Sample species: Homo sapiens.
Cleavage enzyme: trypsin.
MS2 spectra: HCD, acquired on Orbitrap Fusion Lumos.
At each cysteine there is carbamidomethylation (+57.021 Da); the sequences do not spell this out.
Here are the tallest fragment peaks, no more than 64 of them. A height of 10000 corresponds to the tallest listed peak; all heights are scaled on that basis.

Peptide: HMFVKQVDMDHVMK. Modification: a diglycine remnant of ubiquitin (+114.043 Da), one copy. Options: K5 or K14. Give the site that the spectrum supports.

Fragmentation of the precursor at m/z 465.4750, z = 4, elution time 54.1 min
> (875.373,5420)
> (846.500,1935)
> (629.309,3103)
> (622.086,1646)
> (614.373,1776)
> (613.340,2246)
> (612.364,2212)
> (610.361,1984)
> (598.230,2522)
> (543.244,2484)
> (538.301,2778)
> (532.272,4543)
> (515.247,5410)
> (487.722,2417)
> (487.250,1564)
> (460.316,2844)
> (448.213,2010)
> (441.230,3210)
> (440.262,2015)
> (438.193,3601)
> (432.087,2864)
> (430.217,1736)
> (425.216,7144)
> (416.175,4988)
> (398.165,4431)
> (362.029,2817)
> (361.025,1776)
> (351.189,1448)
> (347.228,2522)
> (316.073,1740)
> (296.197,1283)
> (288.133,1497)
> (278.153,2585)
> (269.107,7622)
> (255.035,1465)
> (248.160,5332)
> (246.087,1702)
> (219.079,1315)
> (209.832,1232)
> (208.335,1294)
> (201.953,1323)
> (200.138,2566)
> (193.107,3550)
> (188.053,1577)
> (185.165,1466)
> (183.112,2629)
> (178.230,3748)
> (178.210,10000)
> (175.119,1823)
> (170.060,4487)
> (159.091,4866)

Modified at K5: HMFVK[GG]QVDMDHVMK. K5, not K14, is consistent with y7^2 at 438.193, y5 at 629.309 and y7 at 875.373.

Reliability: 0.99
Marked peaks: {"269.107": "b2", "875.373": "y7", "515.247": "b4", "416.175": "b3", "398.165": "b3-H2O", "438.193": "y7^2", "629.309": "y5", "278.153": "y2", "543.244": "y9-NH3^2", "487.722": "y8^2", "487.250": "a4"}